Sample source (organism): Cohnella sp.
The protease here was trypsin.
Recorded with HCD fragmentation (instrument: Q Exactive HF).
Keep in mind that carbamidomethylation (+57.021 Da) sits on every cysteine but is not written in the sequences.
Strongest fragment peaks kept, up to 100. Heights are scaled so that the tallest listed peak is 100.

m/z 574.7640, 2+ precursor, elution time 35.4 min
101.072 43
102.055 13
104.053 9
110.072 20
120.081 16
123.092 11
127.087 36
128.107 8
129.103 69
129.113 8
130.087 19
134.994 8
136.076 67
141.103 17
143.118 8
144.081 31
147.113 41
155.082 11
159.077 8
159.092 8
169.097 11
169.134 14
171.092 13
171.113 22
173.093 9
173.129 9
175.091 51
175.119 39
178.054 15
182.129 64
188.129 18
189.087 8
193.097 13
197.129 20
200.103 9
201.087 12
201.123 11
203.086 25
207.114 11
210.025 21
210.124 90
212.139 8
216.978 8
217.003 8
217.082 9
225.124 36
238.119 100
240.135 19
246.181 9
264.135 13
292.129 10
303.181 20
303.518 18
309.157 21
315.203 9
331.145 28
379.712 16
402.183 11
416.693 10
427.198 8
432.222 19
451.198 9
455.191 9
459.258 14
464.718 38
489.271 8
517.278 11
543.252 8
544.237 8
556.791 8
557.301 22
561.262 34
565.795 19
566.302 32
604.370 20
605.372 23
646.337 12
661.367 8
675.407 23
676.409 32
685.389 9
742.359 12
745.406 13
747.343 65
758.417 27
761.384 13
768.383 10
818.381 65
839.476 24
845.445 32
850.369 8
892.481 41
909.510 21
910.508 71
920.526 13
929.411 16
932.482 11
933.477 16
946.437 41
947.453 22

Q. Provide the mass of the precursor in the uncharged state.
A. Multiplying (m/z − 1.00728) by 2 gives a neutral mass of 1147.513 Da.

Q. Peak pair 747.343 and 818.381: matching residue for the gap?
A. That is a gap of 71.038, so it matches alanine (A) (residue mass 71.037).

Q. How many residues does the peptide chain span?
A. It contains 9 residues.

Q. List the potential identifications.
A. AMQAWEEQR
Reliability: 0.99

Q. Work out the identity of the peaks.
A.
101.072,imm(Q)
102.055,imm(E)
104.053,imm(M)
129.113,imm(R)
159.092,imm(W)
175.091,a2
175.119,y1
203.086,b2
303.181,y2
331.145,b3
402.183,b4
432.222,y3
464.718,y7-H2O 2+
543.252,y4-H2O
544.237,y4-NH3
561.262,y4
747.343,y5
818.381,y6
929.411,y7-NH3
946.437,y7

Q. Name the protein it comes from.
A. Adenylosuccinate lyase (DFP98_14349, A0A3D9I0Y5, Cohnella phaseoli), residues 379 to 387; number of other genes with the same peptide: 1.

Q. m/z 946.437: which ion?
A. Assignment for m/z 946.437: y7, i.e. the last 7 residues (QAWEEQR), charge 1+.